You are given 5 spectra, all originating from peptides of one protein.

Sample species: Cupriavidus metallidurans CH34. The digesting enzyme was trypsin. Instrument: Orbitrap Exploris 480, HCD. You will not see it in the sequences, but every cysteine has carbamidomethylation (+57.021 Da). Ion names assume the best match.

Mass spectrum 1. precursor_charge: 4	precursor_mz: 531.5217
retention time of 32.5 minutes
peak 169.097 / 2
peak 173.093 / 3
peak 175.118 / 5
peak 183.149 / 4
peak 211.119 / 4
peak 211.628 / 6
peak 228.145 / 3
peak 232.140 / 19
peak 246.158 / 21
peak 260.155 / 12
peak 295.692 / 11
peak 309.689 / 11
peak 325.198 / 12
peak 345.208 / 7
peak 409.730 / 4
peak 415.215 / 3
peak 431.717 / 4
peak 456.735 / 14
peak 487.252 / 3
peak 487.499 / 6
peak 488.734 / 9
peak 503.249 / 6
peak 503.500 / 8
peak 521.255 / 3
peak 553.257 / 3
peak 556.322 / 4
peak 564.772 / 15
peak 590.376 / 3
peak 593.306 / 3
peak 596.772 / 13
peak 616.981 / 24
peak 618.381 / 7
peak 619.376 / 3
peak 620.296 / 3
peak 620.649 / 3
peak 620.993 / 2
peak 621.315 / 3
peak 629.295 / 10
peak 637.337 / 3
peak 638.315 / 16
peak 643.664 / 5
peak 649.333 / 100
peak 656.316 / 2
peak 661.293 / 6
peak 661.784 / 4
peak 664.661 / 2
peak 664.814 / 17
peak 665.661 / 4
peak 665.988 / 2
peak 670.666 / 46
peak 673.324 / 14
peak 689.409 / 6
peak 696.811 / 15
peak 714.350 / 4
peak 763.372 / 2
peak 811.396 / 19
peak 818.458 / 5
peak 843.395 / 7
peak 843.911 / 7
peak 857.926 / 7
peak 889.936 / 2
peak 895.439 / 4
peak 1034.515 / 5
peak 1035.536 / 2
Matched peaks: 670.666 = y18^3 | 232.140 = y2 | 811.396 = y15-CH4SO^2 | 664.814 = y12-CH4SO^2 | 638.315 = y17^3 | 696.811 = y12^2 | 564.772 = y10-CH4SO^2 | 456.735 = y8-CH4SO^2 | 673.324 = y6 | 596.772 = y10^2 | 325.198 = internal PAR | 629.295 = y11-CH4SO^2 | 488.734 = y8^2 | 503.500 = y18^4 M+1 | 843.395 = y15^2 | 661.293 = y11^2 | 503.249 = y18^4 | 175.118 = y1 | 183.149 = a2 | 521.255 = y9-CH4SO^2 | 553.257 = y9^2 | 415.215 = y7^2
Peptide: IPARPPVAESEM[Oxidation]RPTNEGR
Probability correct: 99%

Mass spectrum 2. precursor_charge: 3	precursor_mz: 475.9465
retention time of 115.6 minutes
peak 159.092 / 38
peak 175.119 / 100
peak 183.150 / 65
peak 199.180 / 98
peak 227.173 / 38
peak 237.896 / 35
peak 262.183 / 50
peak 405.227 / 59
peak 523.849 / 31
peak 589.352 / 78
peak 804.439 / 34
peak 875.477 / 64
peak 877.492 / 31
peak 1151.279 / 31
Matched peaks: 175.119 = y1 | 199.180 = a2 | 589.352 = y5 | 875.477 = y8 | 405.227 = y3 | 227.173 = b2 | 804.439 = y7
Peptide: LLNPIASQLAVMR
Probability correct: 99%

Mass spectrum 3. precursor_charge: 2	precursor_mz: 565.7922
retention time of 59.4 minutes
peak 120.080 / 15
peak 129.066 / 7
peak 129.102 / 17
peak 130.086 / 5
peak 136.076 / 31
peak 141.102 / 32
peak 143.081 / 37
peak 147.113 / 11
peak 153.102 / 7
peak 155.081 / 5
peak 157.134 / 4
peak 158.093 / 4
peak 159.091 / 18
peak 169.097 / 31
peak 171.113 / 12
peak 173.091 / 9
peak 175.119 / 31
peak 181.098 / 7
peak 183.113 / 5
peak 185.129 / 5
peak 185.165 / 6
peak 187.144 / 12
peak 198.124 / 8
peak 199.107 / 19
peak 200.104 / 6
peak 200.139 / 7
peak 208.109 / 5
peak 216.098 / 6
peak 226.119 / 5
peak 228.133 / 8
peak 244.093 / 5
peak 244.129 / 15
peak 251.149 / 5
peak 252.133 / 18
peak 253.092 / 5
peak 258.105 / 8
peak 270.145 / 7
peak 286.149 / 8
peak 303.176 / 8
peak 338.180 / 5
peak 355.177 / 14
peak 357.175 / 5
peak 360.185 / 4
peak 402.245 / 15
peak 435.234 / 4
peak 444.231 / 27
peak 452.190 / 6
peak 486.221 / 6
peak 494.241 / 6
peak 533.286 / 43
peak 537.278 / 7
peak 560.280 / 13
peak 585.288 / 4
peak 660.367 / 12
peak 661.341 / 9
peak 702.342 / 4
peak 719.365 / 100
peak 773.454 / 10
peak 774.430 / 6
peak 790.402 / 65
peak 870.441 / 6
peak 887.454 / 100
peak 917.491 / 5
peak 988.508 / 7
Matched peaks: 719.365 = y5 | 887.454 = y7 | 790.402 = y6 | 533.286 = y4 | 143.081 = b2 | 141.102 = internal PA-CO | 169.097 = internal PA | 175.119 = y1 | 444.231 = y7^2 | 199.107 = internal TP | 159.091 = imm. W | 252.133 = internal ATP-H2O | 402.245 = y3 | 244.129 = b3 | 355.177 = internal PAW | 171.113 = internal TP-CO | 173.091 = internal AT | 228.133 = internal VQ | 303.176 = y2 | 286.149 = y2-NH3 | 270.145 = internal ATP | 181.098 = internal TP-H2O | 988.508 = y8 | 200.139 = internal VQ-CO | 155.081 = internal AT-H2O | 226.119 = b3-H2O | 585.288 = internal PAWMV | 360.185 = y5^2 | 702.342 = y5-NH3 | 158.093 = y1-NH3
Peptide: AATPAWMVQR
Probability correct: 99%

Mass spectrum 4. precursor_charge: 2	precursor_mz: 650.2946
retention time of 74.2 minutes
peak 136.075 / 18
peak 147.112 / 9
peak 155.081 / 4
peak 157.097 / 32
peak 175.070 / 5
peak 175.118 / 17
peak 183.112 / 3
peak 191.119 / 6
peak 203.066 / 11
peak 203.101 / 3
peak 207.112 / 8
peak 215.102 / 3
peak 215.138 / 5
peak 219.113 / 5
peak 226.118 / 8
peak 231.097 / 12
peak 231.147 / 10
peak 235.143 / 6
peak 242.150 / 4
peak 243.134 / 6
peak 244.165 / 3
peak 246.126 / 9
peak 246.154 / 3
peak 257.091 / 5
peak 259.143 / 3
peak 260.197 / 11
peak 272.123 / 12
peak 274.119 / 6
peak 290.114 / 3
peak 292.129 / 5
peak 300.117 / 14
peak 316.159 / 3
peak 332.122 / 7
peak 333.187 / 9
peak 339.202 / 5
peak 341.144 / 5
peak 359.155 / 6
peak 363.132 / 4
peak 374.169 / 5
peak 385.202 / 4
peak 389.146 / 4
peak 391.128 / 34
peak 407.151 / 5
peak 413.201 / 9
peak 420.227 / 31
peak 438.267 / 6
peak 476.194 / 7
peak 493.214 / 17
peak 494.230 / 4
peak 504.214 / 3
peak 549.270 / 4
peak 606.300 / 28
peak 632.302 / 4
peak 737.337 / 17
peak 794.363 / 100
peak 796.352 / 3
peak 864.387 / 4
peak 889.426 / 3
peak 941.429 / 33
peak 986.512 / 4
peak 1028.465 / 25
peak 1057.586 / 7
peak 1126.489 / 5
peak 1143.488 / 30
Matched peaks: 794.363 = y7 | 941.429 = y8 | 157.097 = b2 | 1143.488 = y10 | 606.300 = y5 | 1028.465 = y9 | 493.214 = y4 | 737.337 = y6 | 175.118 = y1 | 272.123 = b3 | 203.066 = internal DS | 333.187 = y3 | 246.126 = internal LC-CO | 476.194 = y4-NH3 | 274.119 = internal LC | 359.155 = b4 | 292.129 = internal SFG | 341.144 = b4-H2O | 175.070 = internal DS-CO | 407.151 = internal DSFG | 215.102 = internal VD | 316.159 = y3-NH3 | 246.154 = y2
Peptide: GVDSFGMLCSAR
Probability correct: 99%

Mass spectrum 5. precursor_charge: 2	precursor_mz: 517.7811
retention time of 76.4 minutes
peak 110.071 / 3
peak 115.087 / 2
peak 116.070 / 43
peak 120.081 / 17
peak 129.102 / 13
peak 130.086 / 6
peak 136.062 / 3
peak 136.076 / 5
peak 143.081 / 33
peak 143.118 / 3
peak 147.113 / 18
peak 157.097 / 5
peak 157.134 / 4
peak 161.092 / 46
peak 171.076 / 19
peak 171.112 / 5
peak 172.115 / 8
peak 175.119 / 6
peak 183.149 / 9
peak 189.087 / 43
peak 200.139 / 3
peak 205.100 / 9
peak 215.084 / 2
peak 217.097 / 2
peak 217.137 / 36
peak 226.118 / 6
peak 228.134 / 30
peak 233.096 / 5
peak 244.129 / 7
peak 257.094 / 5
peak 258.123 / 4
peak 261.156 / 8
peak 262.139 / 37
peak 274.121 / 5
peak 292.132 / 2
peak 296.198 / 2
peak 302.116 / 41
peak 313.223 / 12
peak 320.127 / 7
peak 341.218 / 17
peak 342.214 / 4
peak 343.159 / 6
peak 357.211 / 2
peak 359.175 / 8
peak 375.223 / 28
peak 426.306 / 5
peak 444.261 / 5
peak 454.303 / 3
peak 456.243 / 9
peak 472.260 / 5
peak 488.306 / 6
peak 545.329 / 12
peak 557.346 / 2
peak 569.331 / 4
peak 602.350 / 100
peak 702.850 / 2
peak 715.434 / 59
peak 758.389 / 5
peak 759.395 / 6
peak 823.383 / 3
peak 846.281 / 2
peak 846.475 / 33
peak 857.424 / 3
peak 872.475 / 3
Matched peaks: 602.350 = y6 | 715.434 = y7 | 161.092 = a2 | 189.087 = b2 | 302.116 = b3-H2O | 262.139 = y2 | 846.475 = y8 | 228.134 = internal IGG | 375.223 = y3 | 171.076 = b2-H2O | 147.113 = y1 | 341.218 = internal IGGL | 129.102 = y1-H2O | 545.329 = y5 | 205.100 = internal TM-CO | 359.175 = internal MIGG | 320.127 = b3 | 244.129 = y2-H2O | 130.086 = y1-NH3 | 488.306 = y4 | 233.096 = internal TM | 171.112 = internal IG | 143.118 = internal IG-CO | 215.084 = internal TM-H2O | 292.132 = a3 | 357.211 = y3-H2O
Peptide: STMIGGLLDK
Probability correct: 99%

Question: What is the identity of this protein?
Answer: Phenylalanine--tRNA ligase beta subunit (pheT, Q1LP75).

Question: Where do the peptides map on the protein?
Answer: GVDSFGMLCSAR (119-130), AATPAWMVQR (235-244), IPARPPVAESEMRPTNEGR (483-501), LLNPIASQLAVMR (542-554), STMIGGLLDK (555-564).

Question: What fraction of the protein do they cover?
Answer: 64 of 815 residues covered (8%).